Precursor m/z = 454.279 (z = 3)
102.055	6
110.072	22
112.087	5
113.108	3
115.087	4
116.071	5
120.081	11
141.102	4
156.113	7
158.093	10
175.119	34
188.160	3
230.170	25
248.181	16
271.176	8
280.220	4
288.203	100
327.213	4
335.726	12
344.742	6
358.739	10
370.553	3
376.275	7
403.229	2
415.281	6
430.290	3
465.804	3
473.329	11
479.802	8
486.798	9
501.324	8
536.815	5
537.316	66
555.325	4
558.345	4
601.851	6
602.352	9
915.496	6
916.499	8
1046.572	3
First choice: (+229.16)-K(+229.16)ELEDLR
Match probability: 99%
Mods: a TMT 6/10/11-plex tag on the N-terminus and a TMT 6/10/11-plex tag on K1
Formula: C54[13C]8H107N13[15N]2O18
Explained intensity: 60%
Cleavages seen: 5 of 6
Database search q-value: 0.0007
Fragment annotation: 175.119 is y1 | 288.203 is y2 | 403.229 is y3 | 358.739 is b2²⁺ | 415.281 is b3²⁺ | 479.802 is b4²⁺ | 537.316 is b5²⁺ | 158.093 is y1-NH3 | 271.176 is y2-NH3 | 102.055 is immonium E | 112.087 is immonium R-NH3 | 230.170 is tag ion

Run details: The sample analysed here came from Bos taurus. Recorded for this sample: material: serum. The digest was prepared with trypsin. The mass spectrometer was Q Exactive.